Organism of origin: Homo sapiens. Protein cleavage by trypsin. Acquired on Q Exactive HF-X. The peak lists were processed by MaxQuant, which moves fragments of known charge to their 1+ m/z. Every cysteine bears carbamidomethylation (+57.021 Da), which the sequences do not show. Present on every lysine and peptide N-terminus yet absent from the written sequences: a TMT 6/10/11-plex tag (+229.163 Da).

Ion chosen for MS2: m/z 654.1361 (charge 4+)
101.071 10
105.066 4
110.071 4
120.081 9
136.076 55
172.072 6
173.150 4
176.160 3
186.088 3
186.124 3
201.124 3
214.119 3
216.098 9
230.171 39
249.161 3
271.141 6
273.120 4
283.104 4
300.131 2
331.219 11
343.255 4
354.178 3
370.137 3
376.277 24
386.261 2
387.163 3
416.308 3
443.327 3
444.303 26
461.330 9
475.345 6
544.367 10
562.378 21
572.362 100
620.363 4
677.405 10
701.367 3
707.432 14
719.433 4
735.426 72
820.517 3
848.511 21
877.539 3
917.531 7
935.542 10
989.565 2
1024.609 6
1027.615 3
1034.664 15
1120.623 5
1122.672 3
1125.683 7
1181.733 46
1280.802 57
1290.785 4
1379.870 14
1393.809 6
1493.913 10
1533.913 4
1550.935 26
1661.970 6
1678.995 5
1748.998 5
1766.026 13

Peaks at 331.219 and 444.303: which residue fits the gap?
Taking the difference yields 113.084, in agreement with leucine or isoleucine (L/I), residue mass 113.084.

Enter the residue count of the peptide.
17 residues long.

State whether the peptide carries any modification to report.
Modifications to report: none.

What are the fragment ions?
101.071 [immonium Q]; 120.081 [immonium F]; 136.076 [immonium Y]; 172.072 [internal-GN]; 186.088 [internal-QG]; 186.124 [internal-NV-CO]; 201.124 [internal-LS]; 214.119 [internal-NV]; 216.098 [internal-SQ]; 230.171 [cleaved tag]; 271.141 [internal-GNV]; 273.120 [internal-SQG]; 300.131 [internal-QGN]; 331.219 [b1]; 376.277 [y1]; 387.163 [internal-SQGN]; 416.308 [a2]; 444.303 [b2]; 475.345 [y2]; 544.367 [a3]; 562.378 [y3]; 572.362 [b3]; 620.363 [internal-FKD]; 677.405 [y4]; 707.432 [a4]; 719.433 [internal-VFKD]; 735.426 [b4]; 820.517 [a5]; 848.511 [b5]; 917.531 [b6-H2O]; 935.542 [b6]; 1034.664 [y5]; 1120.623 [b8]; 1181.733 [y6]; 1280.802 [y7]; 1379.870 [y8]; 1493.913 [y9]; 1533.913 [y10-NH3]; 1550.935 [y10]; 1661.970 [y11-NH3]; 1678.995 [y11]; 1748.998 [y12-NH3]; 1766.026 [y12]

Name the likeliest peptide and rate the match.
TLQYLSQGNVVFKDSVK (0.99)

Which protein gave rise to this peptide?
Small ribosomal subunit protein mS25 (MRPS25, P82663), residues 12 to 28.

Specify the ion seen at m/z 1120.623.
m/z: 1120.623 | Ion: b8 | Description: the first 8 residues (TLQYLSQG), charge 1+

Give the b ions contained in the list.
b1, b2, b3, b4, b5, b6 and b8.